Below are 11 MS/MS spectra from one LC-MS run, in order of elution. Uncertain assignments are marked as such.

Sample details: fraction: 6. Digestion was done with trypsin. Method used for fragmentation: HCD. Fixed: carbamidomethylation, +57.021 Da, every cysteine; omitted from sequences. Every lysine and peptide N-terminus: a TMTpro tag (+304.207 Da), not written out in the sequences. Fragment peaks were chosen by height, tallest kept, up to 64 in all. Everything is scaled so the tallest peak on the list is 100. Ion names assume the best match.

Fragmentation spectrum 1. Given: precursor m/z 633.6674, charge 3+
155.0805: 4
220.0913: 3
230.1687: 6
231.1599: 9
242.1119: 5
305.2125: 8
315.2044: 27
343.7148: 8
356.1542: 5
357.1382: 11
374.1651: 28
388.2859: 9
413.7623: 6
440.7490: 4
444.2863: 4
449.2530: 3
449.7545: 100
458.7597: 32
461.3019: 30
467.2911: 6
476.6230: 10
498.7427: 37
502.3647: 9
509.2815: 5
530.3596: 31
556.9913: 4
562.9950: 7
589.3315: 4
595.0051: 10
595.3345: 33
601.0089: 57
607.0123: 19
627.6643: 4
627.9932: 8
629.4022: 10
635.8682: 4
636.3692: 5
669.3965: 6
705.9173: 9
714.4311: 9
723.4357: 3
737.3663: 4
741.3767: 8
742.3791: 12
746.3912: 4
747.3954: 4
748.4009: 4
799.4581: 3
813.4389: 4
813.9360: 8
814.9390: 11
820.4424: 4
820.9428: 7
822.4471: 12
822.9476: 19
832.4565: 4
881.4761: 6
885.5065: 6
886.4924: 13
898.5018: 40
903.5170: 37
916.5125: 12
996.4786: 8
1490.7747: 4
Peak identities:
220.0913: y2 +SN
374.1651: y4 +PG
903.5170: y6 +PK
231.1599: b1(2+) +R
996.4786: b6
498.7427: b6(2+)
356.1542: y4-18
357.1382: y4-17
885.5065: y6-18
886.4924: y6-17
629.4022: b3-98
315.2044: b3-98(2+)
343.7148: b4-98(2+)
898.5018: b6-98
449.7545: b6-98(2+)
714.4311: b8-98(2+)
601.0089: precursor-98(3+)
627.6643: precursor-18(3+)
627.9932: precursor-17(3+)
155.0805: internal GP
242.1119: internal PGS
502.3647: internal PK-28
530.3596: internal PK
305.2125: intact tag
Likeliest peptide: RVS(+79.97)GPDPKPGSN (confidence 0.99)
Mods: phosphorylation on S3
Cleavage: one end was not made by the enzyme

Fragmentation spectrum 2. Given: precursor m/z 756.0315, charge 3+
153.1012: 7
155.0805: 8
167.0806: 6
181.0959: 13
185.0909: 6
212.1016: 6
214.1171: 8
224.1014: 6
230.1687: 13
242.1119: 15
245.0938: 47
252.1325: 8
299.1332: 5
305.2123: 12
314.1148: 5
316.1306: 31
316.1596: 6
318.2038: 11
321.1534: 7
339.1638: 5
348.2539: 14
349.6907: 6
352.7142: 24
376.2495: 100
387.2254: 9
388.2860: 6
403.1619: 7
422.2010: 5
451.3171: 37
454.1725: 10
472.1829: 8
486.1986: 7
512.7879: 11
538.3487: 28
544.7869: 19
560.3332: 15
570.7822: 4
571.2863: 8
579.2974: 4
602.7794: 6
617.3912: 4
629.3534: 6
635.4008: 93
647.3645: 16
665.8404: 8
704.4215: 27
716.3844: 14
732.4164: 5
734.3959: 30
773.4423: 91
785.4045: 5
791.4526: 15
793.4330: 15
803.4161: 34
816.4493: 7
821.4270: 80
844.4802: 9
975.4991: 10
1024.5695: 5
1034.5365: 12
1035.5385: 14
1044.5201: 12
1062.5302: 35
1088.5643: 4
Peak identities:
451.3171: y1 +K
538.3487: y2 +S
635.4008: y3 +P
318.2038: y3(2+)
602.7794: y8(2+)
376.2495: b1 +A
560.3332: b3 +PS
647.3645: b4 +S
734.3959: b5 +S
821.4270: b6 +S
975.4991: b8 +PG
1062.5302: b9 +S
617.3912: y3-18
704.4215: y4-98
352.7142: y4-98(2+)
791.4526: y5-98
570.7822: y8-64(2+)
629.3534: b4-18
716.3844: b5-18
803.4161: b6-18
1044.5201: b9-18
348.2539: a1
793.4330: a6
1034.5365: a9
155.0805: internal PG
167.0806: internal PS-18
185.0909: internal PS
224.1014: internal SPG-18
242.1119: internal SPG
245.0938: internal PM(+15.99)
316.1306: internal PM(+15.99)A
339.1638: internal PGSP
403.1619: internal SPM(+15.99)A
486.1986: internal PGSPM(+15.99)
305.2123: intact tag
1035.5385: a9 isotope
Likeliest peptide: APSSSSPGSPM(+15.99)ASS(+79.97)PSK (confidence 0.98)
Mods: oxidation on M11 and phosphorylation on S14

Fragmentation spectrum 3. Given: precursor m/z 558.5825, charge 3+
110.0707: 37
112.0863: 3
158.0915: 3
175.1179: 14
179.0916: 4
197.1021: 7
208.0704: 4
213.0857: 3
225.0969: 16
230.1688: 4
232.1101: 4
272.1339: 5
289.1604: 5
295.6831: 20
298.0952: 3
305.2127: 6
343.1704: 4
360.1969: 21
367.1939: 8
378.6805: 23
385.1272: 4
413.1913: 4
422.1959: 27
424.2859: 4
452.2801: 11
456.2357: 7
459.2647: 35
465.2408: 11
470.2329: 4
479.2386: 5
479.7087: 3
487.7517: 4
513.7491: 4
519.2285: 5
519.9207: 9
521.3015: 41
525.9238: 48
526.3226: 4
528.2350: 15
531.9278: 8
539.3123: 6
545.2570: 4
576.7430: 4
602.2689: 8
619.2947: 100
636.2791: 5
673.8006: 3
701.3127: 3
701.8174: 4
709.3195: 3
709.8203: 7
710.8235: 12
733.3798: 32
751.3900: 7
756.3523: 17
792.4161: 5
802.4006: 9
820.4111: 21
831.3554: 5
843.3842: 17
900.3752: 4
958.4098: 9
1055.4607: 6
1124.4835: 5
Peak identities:
175.1179: y1 +R
289.1604: y2 +N
360.1969: y3 +A
459.2647: y4 +V
619.2947: y5 +C
756.3523: y6 +H
378.6805: y6(2+)
843.3842: y7 +S
422.1959: y7(2+)
958.4098: y8 +D
479.7087: y8(2+)
452.2801: b1 +F
831.3554: b4 +S(+79.97)PD
158.0915: y1-17
272.1339: y2-17
343.1704: y3-17
602.2689: y5-17
413.1913: y7-18(2+)
1124.4835: y10-98
521.3015: b2-98
733.3798: b4-98
820.4111: b5-98
900.3752: b5-18
479.2386: b6-98(2+)
424.2859: a1
525.9238: precursor-98(3+)
197.1021: internal SH-28
213.0857: internal PD
225.0969: internal SH
298.0952: internal HC
385.1272: internal SHC
110.0707: Imm-H
112.0863: Imm-R-17
305.2127: intact tag
Likeliest peptide: FS(+79.97)PDSHCVANR (confidence 0.99)
Mods: phosphorylation on S2

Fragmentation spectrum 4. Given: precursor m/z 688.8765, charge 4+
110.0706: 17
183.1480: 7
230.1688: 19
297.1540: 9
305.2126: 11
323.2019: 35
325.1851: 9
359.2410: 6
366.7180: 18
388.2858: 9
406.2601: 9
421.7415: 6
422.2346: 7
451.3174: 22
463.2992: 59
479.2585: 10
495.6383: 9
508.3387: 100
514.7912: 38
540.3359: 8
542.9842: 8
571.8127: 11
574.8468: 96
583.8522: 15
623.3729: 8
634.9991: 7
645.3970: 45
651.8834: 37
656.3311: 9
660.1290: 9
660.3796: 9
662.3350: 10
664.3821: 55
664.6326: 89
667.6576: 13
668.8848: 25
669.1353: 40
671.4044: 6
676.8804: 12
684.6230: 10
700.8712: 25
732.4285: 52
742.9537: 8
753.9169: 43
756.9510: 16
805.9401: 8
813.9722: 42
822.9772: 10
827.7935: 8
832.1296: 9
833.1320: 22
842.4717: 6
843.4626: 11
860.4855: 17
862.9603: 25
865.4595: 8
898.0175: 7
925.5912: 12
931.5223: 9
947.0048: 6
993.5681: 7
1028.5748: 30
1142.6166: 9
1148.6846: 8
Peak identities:
451.3174: y1 +K
508.3387: y2 +G
645.3970: y3 +H
323.2019: y3(2+)
732.4285: y4 +S
366.7180: y4(2+)
860.4855: y5 +Q
931.5223: y6 +A
1028.5748: y7 +P
514.7912: y7(2+)
1142.6166: y8 +N
571.8127: y8(2+)
676.8804: y10(2+) +PI
753.9169: y12(2+) +PG
406.2601: b1 +T
925.5912: b3 +SK
463.2992: b3(2+)
540.3359: b5(2+) +PG
700.8712: b8(2+) +S(+79.97)PG
805.9401: b10(2+) +PI
862.9603: b11(2+) +N
947.0048: b13(2+) +PA
842.4717: y5-18
843.4626: y5-17
421.7415: y5-18(2+)
422.2346: y5-17(2+)
865.4595: y15-98(2+)
1148.6846: b6-98
574.8468: b6-98(2+)
623.3729: b7-98(2+)
651.8834: b8-98(2+)
756.9510: b10-98(2+)
813.9722: b11-98(2+)
898.0175: b13-98(2+)
664.3821: precursor-98(4+)
684.6230: precursor-17(4+)
297.1540: internal PAQ
325.1851: internal PIN
479.2585: internal PGPIN
110.0706: Imm-H
305.2126: intact tag
664.6326: precursor-98(4+) isotope
Likeliest peptide: TSKPGS(+79.97)PGPINPAQSHGK (confidence 0.99)
Mods: phosphorylation on S6

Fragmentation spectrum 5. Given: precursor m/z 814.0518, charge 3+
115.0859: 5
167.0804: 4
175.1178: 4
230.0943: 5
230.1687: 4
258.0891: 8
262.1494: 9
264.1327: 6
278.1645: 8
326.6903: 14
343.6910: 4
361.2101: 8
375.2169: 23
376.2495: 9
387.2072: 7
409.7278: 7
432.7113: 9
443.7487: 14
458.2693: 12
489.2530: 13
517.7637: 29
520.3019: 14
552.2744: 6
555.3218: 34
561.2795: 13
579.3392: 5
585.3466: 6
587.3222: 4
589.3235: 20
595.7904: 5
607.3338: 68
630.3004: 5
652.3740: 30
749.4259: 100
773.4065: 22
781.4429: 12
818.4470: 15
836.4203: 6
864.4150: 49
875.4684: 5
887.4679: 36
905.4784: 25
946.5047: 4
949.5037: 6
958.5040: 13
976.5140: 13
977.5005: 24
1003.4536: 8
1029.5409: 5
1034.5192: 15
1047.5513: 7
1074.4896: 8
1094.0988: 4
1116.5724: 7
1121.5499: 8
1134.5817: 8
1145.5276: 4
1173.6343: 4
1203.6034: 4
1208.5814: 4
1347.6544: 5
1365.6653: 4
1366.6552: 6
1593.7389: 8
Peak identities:
175.1178: y1 +R
262.1494: y2 +S
458.2693: y4 +PV
555.3218: y5 +P
278.1645: y5(2+)
652.3740: y6 +P
326.6903: y6(2+)
749.4259: y7 +P
375.2169: y7(2+)
1003.4536: y9 +SS(+79.97)
1074.4896: y10 +A
1145.5276: y11 +A
376.2495: b1 +A
520.3019: b3 +GS
607.3338: b4 +S
864.4150: b6 +PC
977.5005: b7 +L
1034.5192: b8 +G
1121.5499: b9 +S
1208.5814: b10 +S
1366.6552: b12 +SA
818.4470: y8-98
409.7278: y8-98(2+)
905.4784: y9-98
976.5140: y10-98
1047.5513: y11-98
1134.5817: y12-98
1365.6653: y15-98
589.3235: b4-18
1593.7389: b15-98
579.3392: a4
836.4203: a6
949.5037: a7
230.0943: internal PC-28
258.0891: internal PC
Likeliest peptide: AGSSPCLGSSSAASS(+79.97)PPPPVSR (confidence 0.98)
Mods: phosphorylation on S15

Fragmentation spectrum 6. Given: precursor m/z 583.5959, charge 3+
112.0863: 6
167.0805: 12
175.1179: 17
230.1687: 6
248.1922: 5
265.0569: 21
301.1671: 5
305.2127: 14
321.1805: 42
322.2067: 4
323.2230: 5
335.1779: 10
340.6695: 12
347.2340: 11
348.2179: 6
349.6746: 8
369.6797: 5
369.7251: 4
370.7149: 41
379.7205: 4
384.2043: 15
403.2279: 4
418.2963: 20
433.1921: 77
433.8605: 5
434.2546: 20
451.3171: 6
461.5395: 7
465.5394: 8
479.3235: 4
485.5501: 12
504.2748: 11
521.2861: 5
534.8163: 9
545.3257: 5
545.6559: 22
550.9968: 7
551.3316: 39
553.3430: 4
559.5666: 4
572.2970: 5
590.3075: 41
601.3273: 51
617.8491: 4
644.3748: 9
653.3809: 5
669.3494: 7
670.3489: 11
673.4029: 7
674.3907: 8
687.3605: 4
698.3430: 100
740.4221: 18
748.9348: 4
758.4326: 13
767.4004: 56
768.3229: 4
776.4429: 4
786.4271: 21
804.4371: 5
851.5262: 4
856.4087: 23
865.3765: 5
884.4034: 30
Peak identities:
175.1179: y1 +R
403.2279: y3 +LD
504.2748: y4 +T
601.3273: y5 +P
301.1671: y5(2+)
768.3229: y6 +S(+79.97)
865.3765: y7 +P
433.1921: y7(2+)
434.2546: b1 +E
521.2861: b2 +S
884.4034: b5 +S(+79.97)PV
670.3489: y6-98
767.4004: y7-98
384.2043: y7-98(2+)
590.3075: b3-98
687.3605: b4-98
786.4271: b5-98
856.4087: a5
112.0863: Imm-R-17
305.2127: intact tag
Likeliest peptide: ESS(+79.97)PVPS(+79.97)PTLDR (confidence 0.98)
Mods: phosphorylation on S3 and phosphorylation on S7

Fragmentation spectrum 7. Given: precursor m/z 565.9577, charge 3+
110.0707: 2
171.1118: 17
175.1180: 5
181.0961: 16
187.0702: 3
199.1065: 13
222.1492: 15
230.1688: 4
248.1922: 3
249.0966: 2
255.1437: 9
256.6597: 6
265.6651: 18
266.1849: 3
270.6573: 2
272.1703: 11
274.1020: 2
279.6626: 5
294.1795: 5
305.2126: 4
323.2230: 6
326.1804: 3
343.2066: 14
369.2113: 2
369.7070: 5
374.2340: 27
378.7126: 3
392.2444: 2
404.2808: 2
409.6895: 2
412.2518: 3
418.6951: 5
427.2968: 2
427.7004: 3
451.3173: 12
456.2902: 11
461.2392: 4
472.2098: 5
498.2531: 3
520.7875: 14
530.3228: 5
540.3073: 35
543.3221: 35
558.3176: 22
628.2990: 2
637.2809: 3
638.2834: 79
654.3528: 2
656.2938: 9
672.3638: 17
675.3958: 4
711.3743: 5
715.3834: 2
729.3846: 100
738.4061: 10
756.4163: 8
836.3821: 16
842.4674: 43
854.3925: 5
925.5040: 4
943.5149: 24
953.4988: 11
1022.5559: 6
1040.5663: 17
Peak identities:
175.1180: y1 +R
272.1703: y2 +P
343.2066: y3 +A
456.2902: y4 +L
543.3221: y5 +S
672.3638: y6 +E
729.3846: y7 +G
842.4674: y8 +L
943.5149: y9 +T
1040.5663: y10 +P
520.7875: y10(2+)
472.2098: b1 +S(+79.97)
656.2938: b3 +PS
854.3925: b5 +PT
255.1437: y2-17
326.1804: y3-17
654.3528: y6-18
711.3743: y7-18
925.5040: y9-18
1022.5559: y10-18
558.3176: b3-98
638.2834: b3-18
756.4163: b5-98
836.3821: b5-18
628.2990: a3
171.1118: internal LG
181.0961: internal PT-18
187.0702: internal GE
199.1065: internal PT
274.1020: internal GES
369.2113: internal PTLG
498.2531: internal PTLGE
305.2126: intact tag
Likeliest peptide: S(+79.97)PSPTLGESLAPR (confidence 0.95)
Mods: phosphorylation on S1

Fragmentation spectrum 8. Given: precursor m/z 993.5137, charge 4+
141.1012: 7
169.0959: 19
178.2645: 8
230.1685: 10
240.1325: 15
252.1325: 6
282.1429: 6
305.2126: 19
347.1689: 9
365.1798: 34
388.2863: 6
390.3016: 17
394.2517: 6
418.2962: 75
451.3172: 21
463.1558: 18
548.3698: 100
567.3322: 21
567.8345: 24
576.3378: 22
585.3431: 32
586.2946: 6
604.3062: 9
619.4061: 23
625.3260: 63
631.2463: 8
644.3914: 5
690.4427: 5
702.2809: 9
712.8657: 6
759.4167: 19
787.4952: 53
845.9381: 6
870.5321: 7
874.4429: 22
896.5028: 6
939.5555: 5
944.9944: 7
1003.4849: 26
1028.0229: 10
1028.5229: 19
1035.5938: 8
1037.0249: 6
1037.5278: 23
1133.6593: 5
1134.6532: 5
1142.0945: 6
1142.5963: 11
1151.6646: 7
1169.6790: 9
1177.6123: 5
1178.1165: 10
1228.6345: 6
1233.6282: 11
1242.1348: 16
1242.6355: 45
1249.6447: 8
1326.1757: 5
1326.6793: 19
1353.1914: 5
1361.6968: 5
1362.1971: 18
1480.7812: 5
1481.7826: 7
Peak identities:
451.3172: y1 +K
548.3698: y2 +P
619.4061: y3 +A
690.4427: y4 +A
787.4952: y5 +P
394.2517: y5(2+)
1249.6447: y9
625.3260: y9(2+)
418.2962: b1 +L
644.3914: b3 +PE
759.4167: b4 +D
874.4429: b5 +D
1003.4849: b6 +E
712.8657: b10(2+)
1037.0249: b18(2+)
1142.0945: b20(2+) +PL
1177.6123: b21(2+) +A
1242.1348: b22(2+) +E
1326.1757: b24(2+) +PA
1361.6968: b25(2+) +A
870.5321: y6-98
1037.5278: y7-18
1151.6646: y9-98
576.3378: y9-98(2+)
1028.0229: b18-18(2+)
1028.5229: b18-17(2+)
1233.6282: b22-17(2+)
1353.1914: b25-17(2+)
390.3016: a1
141.1012: internal PA-28
169.0959: internal PA
240.1325: internal APA
282.1429: internal PPS
463.1558: internal PPST(+79.97)
631.2463: internal PPST(+79.97)PA
305.2126: intact tag
1142.5963: b20(2+) isotope
1178.1165: b21(2+) isotope
1242.6355: b22(2+) isotope
Likeliest peptide: LPEDDEPPARPPAPAGASPLAEPAAPPST(+79.97)PAAPK (confidence 0.85); alternatively LPEDDEPPARPPAPAGASPLAEPAAPPS(+79.97)TPAAPK (confidence 0.10)
Mods: phosphorylation on T29

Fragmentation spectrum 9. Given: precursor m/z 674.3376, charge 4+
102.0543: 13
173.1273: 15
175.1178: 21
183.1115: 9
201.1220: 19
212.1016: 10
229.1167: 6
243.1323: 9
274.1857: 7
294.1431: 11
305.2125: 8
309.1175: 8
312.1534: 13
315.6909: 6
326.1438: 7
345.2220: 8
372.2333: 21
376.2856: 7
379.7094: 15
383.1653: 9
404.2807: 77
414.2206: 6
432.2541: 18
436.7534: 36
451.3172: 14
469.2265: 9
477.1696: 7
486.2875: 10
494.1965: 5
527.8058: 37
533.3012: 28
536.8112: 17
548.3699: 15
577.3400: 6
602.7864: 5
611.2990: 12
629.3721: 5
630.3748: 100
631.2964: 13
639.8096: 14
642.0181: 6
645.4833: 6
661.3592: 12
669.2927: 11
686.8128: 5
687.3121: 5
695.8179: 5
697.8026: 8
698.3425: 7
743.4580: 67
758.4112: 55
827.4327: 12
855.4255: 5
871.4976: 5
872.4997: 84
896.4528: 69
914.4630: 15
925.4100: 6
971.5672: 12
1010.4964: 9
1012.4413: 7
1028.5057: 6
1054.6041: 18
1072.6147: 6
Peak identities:
175.1178: y1 +R
274.1857: y2 +V
345.2220: y3 +A
432.2541: y4 +S
533.3012: y5 +T
661.3592: y6 +Q
758.4112: y7 +P
379.7094: y7(2+)
925.4100: y8 +S(+79.97)
1012.4413: y9 +S
669.2927: y12(2+) +PNN
697.8026: y13(2+) +G
404.2807: b1 +V
630.3748: b3 +PE
743.4580: b4 +I
872.4997: b5 +E
971.5672: b6 +V
1072.6147: b7 +T
827.4327: y8-98
414.2206: y8-98(2+)
914.4630: y9-98
1028.5057: y10-98
1054.6041: b7-18
376.2856: a1
173.1273: internal VT-28
183.1115: internal VT-18
201.1220: internal VT
212.1016: internal PN
229.1167: internal EV
243.1323: internal EI
326.1438: internal PNN
383.1653: internal GPNN
469.2265: internal PEIE
102.0543: Imm-E
305.2125: intact tag
Likeliest peptide: VPEIEVTVEGPNNSS(+79.97)PQTSAVR (confidence 0.99)
Mods: phosphorylation on S15

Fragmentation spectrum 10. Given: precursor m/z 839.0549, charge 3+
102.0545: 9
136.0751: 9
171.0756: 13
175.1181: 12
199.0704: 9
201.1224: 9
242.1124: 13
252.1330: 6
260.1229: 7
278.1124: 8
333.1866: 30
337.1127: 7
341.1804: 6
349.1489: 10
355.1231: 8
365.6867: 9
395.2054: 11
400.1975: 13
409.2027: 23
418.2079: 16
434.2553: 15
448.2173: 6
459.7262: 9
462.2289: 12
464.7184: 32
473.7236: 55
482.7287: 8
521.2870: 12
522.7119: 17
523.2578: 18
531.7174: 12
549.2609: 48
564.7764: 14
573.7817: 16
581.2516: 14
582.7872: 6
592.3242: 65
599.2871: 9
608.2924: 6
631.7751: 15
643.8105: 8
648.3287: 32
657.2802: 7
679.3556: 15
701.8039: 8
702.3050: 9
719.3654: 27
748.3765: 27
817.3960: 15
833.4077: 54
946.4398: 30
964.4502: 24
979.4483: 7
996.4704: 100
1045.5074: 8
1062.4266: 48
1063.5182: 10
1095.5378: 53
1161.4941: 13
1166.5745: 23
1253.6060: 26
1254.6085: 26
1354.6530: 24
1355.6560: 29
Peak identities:
175.1181: y1 +R
333.1866: y3 +GT
462.2289: y4 +E
549.2609: y5 +S
648.3287: y6 +V
719.3654: y7 +A
833.4077: y8 +N
996.4704: y9 +Y
1095.5378: y10 +V
1166.5745: y11 +A
1253.6060: y12 +S
1354.6530: y13 +T
434.2553: b1 +E
521.2870: b2 +S
592.3242: b3 +A
679.3556: b4 +S
1062.4266: b7 +S(+79.97)SE
1161.4941: b8 +V
979.4483: y9-17
748.3765: b5-98
964.4502: b7-98
1063.5182: b8-98
201.1224: internal VT
242.1124: internal TSA-18
260.1229: internal TSA
278.1124: internal YN
349.1489: internal YNA
448.2173: internal AVYN
102.0545: Imm-E
136.0751: Imm-Y
1254.6085: y12 isotope
1355.6560: y13 isotope
Likeliest peptide: ESASS(+79.97)SEVTSAVYNAVSEGTR (confidence 0.75); alternatively ESASSS(+79.97)EVTSAVYNAVSEGTR (confidence 0.20)

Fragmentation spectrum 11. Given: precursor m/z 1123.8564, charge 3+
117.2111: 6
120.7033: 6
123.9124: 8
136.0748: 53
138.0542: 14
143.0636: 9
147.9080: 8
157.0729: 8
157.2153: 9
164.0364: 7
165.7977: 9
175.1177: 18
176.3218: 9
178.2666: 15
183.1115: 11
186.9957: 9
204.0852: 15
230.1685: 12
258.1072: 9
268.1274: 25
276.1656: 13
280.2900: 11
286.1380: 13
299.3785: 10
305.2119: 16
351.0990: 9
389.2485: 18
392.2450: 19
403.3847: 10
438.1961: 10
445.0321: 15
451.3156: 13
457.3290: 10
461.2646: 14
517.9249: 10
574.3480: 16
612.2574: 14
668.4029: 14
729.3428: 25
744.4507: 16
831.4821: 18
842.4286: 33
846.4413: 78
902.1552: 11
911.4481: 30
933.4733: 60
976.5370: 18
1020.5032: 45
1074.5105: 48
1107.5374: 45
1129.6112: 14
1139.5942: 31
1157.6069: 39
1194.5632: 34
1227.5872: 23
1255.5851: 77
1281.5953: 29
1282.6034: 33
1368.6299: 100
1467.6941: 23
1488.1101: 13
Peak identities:
175.1177: y1 +R
276.1656: y2 +T
389.2485: y3 +L
846.4413: y7
933.4733: y8 +S
1020.5032: y9 +S
1107.5374: y10 +S
1194.5632: y11 +S
1281.5953: y12 +S
1368.6299: y13 +S
1467.6941: y14 +V
392.2450: b1 +S
729.3428: b4 +S(+79.97)LG
842.4286: b5 +L
1255.5851: b8 +SYY
461.2646: b2-98
574.3480: b3-98
744.4507: b5-98
831.4821: b6-98
911.4481: b6-18
1074.5105: b7-18
1157.6069: b8-98
1227.5872: a8
268.1274: internal PTS-18
286.1380: internal PTS
136.0748: Imm-Y
305.2119: intact tag
1282.6034: y12 isotope
Likeliest peptide: SS(+79.97)LGLSYYPTSSTSSVSSSSSSPSSWLTR (confidence 0.90); alternatively S(+79.97)SLGLSYYPTSSTSSVSSSSSSPSSWLTR (confidence 0.05)
Mods: phosphorylation on S2